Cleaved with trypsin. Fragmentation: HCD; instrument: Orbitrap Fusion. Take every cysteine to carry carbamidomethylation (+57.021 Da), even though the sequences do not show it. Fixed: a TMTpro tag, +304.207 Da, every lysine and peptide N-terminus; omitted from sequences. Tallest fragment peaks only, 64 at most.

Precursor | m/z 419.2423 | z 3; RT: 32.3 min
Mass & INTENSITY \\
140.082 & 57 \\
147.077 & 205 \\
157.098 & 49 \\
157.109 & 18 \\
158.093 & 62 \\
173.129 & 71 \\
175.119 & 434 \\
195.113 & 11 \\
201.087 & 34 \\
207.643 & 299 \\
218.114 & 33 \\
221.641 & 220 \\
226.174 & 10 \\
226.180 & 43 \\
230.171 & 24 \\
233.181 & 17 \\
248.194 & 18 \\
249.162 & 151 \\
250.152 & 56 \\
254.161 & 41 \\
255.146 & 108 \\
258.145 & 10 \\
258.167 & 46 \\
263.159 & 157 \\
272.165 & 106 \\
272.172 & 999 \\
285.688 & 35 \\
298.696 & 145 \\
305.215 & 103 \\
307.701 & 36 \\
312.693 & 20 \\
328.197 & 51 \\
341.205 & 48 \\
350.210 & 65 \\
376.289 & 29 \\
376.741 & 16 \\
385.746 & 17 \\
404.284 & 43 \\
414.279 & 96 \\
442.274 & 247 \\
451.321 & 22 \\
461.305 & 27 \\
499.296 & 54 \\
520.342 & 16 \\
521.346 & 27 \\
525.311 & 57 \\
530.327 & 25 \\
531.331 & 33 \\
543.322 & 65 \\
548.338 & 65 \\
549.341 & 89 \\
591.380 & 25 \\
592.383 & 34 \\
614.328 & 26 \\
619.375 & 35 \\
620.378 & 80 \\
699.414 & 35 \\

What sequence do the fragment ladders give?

The precursor is at m/z 419.2423, its charge is 3+, and its neutral mass is 1254.705 Da.

Start at 19.018 (water plus a proton) and follow the y series from the C-terminus:
y1 175.119: +156.101 = R
y2 272.172: +97.053 = P
y(n) 614.328: +342.156 = an open gap
Beyond the last y ion, up to the whole peptide (MH+): 641.38 = an open gap

b series read N-terminus first; origin at a proton (1.007):
b1 442.274: +441.267 = H with the terminal +304.21
b2 543.322: +101.048 = T
b(n) 699.414: +156.092 = a gap that may be R, or G + V (this step gives no order)

Between the cleavages of b 543.322 and y 614.328, by the precursor mass: 99.07 = V
Between the cleavages of b 699.414 and y 614.328, by the precursor mass: 57.02 = G
Between the cleavages of b 699.414 and y 272.172, by the precursor mass: 285.13 = a gap that may be E + R, or V + W (this step gives no order)

Reading, N- to C-terminus: HTVG<gap 285.13>PR (unresolved stretches are given as masses).

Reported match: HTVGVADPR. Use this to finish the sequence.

- VAD: calculated 285.132, observed 285.13
Total: 1254.701 Da calculated, 1254.705 Da from the precursor.

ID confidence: 98%
Matched peaks:
175.119	y1
272.172	y2
614.328	y6
442.274	b1
221.641	b1^2+
543.322	b2
272.165	b2^2+
699.414	b4
350.210	b4^2+
157.109	y1-H2O
158.093	y1-NH3
254.161	y2-H2O
255.146	y2-NH3
525.311	b2-H2O
263.159	b2-H2O^2+
312.693	b3-H2O^2+
341.205	b4-H2O^2+
414.279	a1
157.098	int(VG)
258.145	int(TVG)
305.215	cleaved tag